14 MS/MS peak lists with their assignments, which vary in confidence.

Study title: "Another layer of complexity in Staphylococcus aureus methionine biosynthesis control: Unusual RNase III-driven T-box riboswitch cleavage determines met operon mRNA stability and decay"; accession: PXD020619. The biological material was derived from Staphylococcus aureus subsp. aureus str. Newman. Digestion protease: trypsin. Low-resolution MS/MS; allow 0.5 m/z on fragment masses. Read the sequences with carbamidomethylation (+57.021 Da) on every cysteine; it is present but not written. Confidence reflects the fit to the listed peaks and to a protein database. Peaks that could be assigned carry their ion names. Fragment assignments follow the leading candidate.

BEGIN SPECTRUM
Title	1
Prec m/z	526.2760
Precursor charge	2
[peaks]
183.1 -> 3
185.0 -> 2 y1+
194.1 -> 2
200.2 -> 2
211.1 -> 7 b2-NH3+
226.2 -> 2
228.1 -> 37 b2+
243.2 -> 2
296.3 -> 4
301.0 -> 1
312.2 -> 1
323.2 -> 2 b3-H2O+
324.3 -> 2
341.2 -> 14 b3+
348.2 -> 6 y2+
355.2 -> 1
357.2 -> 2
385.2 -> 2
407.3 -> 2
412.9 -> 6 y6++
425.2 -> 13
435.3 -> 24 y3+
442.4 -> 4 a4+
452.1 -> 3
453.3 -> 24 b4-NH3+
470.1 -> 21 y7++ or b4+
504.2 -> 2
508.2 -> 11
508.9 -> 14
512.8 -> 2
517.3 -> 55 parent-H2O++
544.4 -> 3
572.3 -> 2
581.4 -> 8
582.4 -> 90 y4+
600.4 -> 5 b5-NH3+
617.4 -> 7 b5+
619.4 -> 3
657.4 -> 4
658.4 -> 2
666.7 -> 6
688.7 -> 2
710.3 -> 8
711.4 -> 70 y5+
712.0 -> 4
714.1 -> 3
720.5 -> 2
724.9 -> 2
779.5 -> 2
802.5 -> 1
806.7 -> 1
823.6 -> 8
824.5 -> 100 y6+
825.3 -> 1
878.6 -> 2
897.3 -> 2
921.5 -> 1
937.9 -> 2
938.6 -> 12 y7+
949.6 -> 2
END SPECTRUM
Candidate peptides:
1) LNLEFSYR(+10) | 0.99
Mods: a heavy SILAC label on R8; Error: +0.1 ppm; Backbone bonds with an ion: 7 of 7; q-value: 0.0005

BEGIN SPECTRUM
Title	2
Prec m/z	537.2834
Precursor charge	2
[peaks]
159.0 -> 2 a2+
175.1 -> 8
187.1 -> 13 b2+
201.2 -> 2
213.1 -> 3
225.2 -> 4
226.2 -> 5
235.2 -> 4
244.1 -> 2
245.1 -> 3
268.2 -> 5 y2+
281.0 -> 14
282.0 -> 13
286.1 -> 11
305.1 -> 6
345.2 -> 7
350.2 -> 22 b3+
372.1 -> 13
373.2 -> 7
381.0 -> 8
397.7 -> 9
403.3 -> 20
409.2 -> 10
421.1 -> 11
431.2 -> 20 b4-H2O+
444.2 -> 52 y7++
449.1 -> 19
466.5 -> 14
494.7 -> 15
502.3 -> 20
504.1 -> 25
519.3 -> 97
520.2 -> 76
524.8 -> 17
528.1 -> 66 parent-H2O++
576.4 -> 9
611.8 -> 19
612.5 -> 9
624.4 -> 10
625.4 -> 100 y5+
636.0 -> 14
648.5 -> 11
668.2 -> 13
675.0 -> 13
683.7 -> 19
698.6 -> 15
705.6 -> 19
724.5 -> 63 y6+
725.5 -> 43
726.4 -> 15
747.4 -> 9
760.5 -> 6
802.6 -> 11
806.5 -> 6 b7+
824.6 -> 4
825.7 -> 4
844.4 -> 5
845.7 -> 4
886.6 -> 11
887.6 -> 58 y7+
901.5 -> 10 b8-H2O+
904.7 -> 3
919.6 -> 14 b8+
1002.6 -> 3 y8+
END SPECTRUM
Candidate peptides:
1) ADYVDEILK(+8) | 0.99
Mods: a heavy SILAC label on K9; Error: -0.9 ppm; Backbone bonds with an ion: 6 of 8; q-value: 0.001

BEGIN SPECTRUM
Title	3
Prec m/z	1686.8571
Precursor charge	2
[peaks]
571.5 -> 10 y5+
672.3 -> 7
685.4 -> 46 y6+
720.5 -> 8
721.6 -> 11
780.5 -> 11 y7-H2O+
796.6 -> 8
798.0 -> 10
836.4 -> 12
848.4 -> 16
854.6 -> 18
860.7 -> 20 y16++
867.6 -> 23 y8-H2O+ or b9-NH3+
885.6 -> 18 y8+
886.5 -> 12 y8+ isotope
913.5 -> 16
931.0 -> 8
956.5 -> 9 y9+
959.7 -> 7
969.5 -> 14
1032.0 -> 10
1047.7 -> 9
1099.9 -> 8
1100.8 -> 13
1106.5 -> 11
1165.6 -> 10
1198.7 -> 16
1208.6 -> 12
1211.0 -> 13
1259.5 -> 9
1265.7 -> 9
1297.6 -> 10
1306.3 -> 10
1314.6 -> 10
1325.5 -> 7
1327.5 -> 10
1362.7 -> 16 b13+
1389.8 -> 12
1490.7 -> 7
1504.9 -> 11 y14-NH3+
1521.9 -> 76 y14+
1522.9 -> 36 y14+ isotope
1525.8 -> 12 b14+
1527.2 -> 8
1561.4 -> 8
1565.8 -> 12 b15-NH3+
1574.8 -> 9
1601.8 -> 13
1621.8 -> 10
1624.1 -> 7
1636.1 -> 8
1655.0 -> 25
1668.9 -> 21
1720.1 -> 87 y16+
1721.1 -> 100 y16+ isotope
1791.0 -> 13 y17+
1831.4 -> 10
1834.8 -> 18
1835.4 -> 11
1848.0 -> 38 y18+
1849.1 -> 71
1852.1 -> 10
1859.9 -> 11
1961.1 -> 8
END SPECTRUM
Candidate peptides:
1) ANSNLLN(deam)GVTVDYYGAPTPVQQLASINVPEAR | 0.60
2) ANSN(deam)LLNGVTVDYYGAPTPVQQLASINVPEAR | 0.15
3) AN(deam)SNLLNGVTVDYYGAPTPVQQLASINVPEAR | 0.10
Localization is not certain.

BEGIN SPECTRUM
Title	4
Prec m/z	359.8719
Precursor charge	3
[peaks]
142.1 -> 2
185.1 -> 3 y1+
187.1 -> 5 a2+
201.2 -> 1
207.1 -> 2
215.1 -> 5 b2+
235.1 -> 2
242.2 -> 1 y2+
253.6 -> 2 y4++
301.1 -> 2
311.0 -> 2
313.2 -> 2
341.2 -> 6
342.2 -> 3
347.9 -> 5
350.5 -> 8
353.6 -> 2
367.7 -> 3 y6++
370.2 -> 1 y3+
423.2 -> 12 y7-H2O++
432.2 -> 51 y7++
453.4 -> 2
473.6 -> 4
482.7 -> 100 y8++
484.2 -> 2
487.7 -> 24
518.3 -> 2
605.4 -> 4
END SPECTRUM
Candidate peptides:
1) ITEIDK(+8)QGR(+10) | 0.99
Mods: a heavy SILAC label on K6 and a heavy SILAC label on R9; Error: -0.6 ppm; Backbone bonds with an ion: 7 of 8; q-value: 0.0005

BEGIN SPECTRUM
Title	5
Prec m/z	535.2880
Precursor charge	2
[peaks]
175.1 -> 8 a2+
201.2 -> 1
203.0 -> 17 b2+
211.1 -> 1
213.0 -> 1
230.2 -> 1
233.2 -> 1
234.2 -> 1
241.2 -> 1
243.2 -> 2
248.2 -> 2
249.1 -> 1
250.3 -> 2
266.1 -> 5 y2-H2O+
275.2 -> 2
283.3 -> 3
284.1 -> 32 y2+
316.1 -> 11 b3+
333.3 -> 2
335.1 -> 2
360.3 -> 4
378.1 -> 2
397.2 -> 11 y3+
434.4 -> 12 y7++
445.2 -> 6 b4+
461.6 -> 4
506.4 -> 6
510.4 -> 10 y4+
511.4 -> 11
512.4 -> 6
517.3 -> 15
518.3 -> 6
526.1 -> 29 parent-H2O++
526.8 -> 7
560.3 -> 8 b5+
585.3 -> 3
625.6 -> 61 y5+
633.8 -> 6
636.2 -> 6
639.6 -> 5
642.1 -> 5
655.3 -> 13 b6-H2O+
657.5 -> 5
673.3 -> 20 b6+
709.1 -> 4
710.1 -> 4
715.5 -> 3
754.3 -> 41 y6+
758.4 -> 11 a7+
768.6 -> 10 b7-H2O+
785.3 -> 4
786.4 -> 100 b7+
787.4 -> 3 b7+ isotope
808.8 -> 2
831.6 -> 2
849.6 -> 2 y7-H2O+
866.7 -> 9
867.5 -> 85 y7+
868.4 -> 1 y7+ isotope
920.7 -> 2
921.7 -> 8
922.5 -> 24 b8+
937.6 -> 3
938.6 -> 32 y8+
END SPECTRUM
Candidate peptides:
1) MALEDLIK(+8)E | 0.99
Mods: a heavy SILAC label on K8; Error: -0.2 ppm; Backbone bonds with an ion: 8 of 8; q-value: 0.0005

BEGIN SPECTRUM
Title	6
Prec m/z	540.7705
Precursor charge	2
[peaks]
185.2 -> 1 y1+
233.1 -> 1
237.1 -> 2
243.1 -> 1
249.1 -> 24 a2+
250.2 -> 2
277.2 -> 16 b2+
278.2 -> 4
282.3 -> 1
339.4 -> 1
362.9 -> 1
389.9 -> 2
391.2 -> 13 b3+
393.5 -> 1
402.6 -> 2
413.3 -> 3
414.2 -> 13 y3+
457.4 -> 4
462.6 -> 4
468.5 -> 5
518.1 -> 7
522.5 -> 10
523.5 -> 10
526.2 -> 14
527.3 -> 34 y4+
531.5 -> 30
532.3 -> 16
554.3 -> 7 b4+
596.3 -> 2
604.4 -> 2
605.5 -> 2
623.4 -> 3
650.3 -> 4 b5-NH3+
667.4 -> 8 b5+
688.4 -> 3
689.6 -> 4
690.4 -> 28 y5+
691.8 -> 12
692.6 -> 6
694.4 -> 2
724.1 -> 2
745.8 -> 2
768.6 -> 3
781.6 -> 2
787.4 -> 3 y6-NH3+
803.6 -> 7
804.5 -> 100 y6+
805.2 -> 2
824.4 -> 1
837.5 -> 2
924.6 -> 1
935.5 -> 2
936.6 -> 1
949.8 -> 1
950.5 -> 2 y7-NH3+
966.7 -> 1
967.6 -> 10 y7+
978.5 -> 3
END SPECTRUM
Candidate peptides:
1) IYNYINDR(+10) | 0.99
Mods: a heavy SILAC label on R8; Error: -1.0 ppm; Backbone bonds with an ion: 6 of 7; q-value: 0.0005

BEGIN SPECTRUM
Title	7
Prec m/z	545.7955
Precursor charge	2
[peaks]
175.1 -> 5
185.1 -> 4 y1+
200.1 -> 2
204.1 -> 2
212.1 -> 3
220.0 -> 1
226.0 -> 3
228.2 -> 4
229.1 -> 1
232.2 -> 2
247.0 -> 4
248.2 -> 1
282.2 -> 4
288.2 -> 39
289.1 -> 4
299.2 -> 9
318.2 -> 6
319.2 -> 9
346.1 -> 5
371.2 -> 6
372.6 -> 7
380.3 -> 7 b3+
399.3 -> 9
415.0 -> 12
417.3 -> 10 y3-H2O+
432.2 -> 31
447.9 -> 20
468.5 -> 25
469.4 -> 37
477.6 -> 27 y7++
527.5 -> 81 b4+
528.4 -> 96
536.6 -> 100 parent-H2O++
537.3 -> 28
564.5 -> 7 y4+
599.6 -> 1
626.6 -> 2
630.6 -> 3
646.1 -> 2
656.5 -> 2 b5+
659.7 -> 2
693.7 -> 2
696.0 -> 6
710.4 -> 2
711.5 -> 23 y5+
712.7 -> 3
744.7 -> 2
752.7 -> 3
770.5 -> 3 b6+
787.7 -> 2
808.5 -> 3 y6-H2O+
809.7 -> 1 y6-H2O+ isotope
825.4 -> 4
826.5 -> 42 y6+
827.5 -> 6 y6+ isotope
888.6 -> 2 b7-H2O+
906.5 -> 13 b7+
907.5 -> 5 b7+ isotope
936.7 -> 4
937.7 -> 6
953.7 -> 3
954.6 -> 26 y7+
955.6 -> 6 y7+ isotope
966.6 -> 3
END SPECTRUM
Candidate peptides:
1) K(+8)QDFENK(+8)R(+10) | 0.99
Mods: a heavy SILAC label on K1, a heavy SILAC label on K7 and a heavy SILAC label on R8; Error: -1.2 ppm; Backbone bonds with an ion: 7 of 7; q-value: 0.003

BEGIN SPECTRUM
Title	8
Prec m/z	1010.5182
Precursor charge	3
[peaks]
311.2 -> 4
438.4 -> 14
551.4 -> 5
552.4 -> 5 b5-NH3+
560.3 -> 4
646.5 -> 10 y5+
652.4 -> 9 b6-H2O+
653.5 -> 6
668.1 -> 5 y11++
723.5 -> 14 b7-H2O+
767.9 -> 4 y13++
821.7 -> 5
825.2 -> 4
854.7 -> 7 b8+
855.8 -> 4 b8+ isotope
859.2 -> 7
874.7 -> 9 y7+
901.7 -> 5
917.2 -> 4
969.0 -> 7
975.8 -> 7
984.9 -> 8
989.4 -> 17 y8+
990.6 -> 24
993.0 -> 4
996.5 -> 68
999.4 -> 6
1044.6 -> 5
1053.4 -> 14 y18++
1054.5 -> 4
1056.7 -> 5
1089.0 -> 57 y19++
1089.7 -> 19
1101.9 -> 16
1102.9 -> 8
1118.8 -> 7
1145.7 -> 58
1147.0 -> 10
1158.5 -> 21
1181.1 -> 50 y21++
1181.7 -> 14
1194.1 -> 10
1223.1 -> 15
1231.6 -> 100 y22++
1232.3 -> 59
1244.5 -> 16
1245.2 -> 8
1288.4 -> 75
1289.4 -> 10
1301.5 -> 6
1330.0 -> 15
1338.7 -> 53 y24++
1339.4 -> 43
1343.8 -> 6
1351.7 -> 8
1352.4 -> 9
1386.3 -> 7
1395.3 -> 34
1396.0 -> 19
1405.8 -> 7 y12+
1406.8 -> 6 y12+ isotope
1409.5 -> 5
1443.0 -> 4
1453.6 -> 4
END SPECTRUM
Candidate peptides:
1) (+26)-TNLTLTAIAEAEKIEATDEDIDKELEK | 0.70

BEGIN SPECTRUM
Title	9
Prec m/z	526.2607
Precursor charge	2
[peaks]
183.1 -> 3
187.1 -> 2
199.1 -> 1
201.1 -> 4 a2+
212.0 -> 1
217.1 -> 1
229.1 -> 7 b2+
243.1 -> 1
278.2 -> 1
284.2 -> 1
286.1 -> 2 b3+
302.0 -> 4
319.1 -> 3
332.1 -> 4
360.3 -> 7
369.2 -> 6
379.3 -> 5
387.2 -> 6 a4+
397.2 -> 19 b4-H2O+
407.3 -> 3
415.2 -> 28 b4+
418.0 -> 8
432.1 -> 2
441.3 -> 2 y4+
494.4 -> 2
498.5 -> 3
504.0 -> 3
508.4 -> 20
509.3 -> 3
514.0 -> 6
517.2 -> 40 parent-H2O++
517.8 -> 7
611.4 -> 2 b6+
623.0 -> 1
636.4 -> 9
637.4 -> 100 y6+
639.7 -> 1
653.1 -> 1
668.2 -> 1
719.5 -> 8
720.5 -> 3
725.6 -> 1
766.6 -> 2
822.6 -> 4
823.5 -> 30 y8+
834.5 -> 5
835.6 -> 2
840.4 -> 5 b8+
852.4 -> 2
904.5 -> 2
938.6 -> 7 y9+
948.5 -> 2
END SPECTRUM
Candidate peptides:
1) LDGEPVNDGK(+8) | 0.99
Mods: a heavy SILAC label on K10; Error: -0.4 ppm; Backbone bonds with an ion: 6 of 9; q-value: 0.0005

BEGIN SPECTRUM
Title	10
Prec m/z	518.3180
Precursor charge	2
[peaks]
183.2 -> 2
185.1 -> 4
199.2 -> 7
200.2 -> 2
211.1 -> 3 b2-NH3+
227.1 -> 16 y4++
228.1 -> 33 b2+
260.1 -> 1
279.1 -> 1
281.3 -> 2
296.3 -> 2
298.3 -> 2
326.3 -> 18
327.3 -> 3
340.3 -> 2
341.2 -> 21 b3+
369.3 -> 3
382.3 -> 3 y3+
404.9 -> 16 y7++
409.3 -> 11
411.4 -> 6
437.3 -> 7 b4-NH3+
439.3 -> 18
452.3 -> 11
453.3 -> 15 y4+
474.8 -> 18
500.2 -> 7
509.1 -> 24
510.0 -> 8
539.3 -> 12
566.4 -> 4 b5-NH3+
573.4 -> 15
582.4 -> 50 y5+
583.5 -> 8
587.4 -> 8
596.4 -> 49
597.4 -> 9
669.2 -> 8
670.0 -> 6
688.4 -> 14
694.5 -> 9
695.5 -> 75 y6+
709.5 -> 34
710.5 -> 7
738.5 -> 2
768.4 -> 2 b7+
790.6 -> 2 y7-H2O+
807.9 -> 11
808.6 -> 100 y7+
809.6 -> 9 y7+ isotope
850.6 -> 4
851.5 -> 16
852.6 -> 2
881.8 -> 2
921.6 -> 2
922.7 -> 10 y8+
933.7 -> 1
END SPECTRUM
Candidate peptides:
1) INILEANIK(+8) | 0.99
Mods: a heavy SILAC label on K9; Error: -0.1 ppm; Backbone bonds with an ion: 7 of 8; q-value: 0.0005

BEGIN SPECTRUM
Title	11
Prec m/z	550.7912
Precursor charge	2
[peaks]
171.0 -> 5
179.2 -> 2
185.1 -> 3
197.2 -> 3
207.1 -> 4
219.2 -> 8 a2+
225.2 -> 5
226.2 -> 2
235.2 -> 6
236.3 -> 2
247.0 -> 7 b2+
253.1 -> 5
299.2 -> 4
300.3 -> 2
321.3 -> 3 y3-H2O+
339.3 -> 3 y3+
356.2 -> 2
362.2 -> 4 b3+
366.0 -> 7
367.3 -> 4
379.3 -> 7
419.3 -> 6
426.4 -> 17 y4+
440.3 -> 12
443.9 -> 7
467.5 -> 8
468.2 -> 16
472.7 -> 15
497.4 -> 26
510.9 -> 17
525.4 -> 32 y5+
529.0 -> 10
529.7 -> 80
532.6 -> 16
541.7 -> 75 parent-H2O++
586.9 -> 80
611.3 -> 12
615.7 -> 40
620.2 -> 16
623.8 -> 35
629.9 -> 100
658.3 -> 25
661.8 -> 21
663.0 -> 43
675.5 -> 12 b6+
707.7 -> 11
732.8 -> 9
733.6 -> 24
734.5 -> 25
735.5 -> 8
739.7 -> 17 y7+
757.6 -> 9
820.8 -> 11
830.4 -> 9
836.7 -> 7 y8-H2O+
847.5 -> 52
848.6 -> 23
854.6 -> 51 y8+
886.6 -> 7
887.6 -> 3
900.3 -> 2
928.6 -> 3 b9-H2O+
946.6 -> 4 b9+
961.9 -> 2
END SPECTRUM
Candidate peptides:
1) DMDTIVSLAK(+8) | 0.99
Mods: a heavy SILAC label on K10; Error: +0.4 ppm; Backbone bonds with an ion: 6 of 9; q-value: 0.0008

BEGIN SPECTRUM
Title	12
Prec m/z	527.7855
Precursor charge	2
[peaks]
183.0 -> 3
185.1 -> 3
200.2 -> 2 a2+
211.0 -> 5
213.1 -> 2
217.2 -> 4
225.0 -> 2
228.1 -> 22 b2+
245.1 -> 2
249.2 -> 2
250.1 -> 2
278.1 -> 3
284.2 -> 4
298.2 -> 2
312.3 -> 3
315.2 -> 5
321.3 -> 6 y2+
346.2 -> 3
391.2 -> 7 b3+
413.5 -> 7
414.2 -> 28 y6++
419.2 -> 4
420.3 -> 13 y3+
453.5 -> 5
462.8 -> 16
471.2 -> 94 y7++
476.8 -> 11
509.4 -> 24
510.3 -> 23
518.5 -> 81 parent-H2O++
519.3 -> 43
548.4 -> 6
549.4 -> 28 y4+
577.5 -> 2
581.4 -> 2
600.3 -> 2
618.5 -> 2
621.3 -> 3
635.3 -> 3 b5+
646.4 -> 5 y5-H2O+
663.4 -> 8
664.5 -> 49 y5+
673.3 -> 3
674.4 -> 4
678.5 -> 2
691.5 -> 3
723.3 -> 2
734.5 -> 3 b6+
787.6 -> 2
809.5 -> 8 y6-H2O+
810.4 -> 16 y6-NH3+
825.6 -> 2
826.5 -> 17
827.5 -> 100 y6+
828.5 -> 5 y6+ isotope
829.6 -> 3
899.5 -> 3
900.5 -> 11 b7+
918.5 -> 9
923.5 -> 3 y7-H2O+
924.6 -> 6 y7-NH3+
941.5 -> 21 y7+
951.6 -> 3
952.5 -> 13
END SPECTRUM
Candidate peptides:
1) INYDEVR(+10)K(+8) | 0.99
Mods: a heavy SILAC label on R7 and a heavy SILAC label on K8; Error: -0.9 ppm; Backbone bonds with an ion: 7 of 7; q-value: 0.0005

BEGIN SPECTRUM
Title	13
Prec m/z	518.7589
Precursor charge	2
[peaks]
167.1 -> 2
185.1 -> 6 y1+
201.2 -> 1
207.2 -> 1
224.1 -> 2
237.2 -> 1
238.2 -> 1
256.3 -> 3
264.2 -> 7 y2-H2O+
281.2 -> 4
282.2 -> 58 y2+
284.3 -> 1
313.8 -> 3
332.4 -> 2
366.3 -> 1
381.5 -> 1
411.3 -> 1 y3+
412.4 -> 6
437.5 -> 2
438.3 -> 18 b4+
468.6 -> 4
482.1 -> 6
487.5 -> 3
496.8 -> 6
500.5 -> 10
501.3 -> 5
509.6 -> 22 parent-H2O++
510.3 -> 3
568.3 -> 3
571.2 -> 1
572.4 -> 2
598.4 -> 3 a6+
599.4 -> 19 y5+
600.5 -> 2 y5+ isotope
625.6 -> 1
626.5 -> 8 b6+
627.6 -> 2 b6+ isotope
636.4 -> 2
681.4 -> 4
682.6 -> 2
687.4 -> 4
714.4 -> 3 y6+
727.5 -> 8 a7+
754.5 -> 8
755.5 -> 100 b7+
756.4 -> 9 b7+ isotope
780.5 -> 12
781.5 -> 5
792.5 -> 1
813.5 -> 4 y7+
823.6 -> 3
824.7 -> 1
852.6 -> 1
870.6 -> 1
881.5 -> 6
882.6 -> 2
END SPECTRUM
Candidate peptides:
1) GR(+10)VDGMEPR(+10) | 0.99
Mods: a heavy SILAC label on R2 and a heavy SILAC label on R9; Error: -0.2 ppm; Backbone bonds with an ion: 6 of 8; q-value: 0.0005

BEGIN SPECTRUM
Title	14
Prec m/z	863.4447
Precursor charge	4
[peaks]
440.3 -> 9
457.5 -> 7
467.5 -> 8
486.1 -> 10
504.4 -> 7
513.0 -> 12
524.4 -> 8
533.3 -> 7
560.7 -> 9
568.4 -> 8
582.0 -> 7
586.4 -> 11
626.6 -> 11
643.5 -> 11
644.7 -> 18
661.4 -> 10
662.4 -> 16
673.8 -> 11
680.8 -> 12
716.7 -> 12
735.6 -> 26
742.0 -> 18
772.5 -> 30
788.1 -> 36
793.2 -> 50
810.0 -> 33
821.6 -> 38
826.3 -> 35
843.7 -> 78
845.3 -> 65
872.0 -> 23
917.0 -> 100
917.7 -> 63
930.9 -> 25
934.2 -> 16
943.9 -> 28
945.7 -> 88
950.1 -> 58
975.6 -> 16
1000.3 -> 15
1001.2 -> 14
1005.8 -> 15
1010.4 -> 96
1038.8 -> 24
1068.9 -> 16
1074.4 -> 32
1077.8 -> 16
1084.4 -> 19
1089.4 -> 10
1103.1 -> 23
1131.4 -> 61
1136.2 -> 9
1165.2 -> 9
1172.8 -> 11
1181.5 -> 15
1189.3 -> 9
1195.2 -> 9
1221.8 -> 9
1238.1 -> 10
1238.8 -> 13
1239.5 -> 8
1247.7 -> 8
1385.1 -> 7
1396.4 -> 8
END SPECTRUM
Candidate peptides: none found